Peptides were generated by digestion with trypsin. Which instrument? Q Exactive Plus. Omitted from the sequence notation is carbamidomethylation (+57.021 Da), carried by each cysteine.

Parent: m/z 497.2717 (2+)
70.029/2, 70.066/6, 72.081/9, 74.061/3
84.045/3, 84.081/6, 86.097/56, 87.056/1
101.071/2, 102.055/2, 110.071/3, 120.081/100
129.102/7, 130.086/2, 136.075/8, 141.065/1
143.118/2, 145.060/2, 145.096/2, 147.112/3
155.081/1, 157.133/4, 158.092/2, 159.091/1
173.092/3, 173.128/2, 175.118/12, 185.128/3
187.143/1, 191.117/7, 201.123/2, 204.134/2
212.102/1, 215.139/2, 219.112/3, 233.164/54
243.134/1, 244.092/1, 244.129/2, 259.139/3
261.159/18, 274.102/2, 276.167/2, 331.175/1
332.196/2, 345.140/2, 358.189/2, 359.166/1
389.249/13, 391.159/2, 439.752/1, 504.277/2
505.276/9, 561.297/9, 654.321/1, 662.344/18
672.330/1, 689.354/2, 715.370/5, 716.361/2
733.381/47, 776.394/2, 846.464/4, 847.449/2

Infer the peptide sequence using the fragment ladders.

Precursor record: m/z 497.2717 | charge 2+ | neutral mass 992.529 Da.

From a start of water plus a proton (19.018), the y ions read from the C-terminal end:
y1 175.118: +156.100 = R
y2 276.167: +101.049 = T
y3 389.249: +113.082 = L/I
y4 504.277: +115.028 = D
y5 561.297: +57.020 = G
y6 662.344: +101.047 = T
y7 733.381: +71.037 = A
y8 846.464: +113.083 = L/I
The whole peptide (MH+) lies 147.07 above the last y ion, matching F

Start at 1.007 (a proton) and follow the b series from the N-terminus:
b2 261.159: +260.152 = a mass that would fit F + L/I
b3 332.196: +71.037 = A

Match = FLATGDLTR, mass (calc.) = 992.529 Da. Note that the steps do not separate L from I.

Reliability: high
Fragment matches:
| m/z | ion |
|---|---|
| 74.061 | imm. T |
| 86.097 | imm. L/I |
| 120.081 | imm. F |
| 145.096 | AT-CO internal |
| 155.081 | AT-H2O internal |
| 157.133 | LA-CO internal |
| 158.092 | y1-NH3 |
| 173.092 | AT internal |
| 175.118 | y1 |
| 185.128 | LA internal |
| 187.143 | LT-CO internal |
| 215.139 | LT internal |
| 233.164 | a2 |
| 244.129 | y4-NH3^2 |
| 259.139 | y2-NH3 |
| 261.159 | b2 |
| 274.102 | TGD internal |
| 276.167 | y2 |
| 332.196 | b3 |
| 345.140 | ATGD internal |
| 358.189 | y7-H2O^2 |
| 389.249 | y3 |
| 504.277 | y4 |
| 561.297 | y5 |
| 662.344 | y6 |
| 715.370 | y7-H2O |
| 716.361 | y7-NH3 |
| 733.381 | y7 |
| 846.464 | y8 |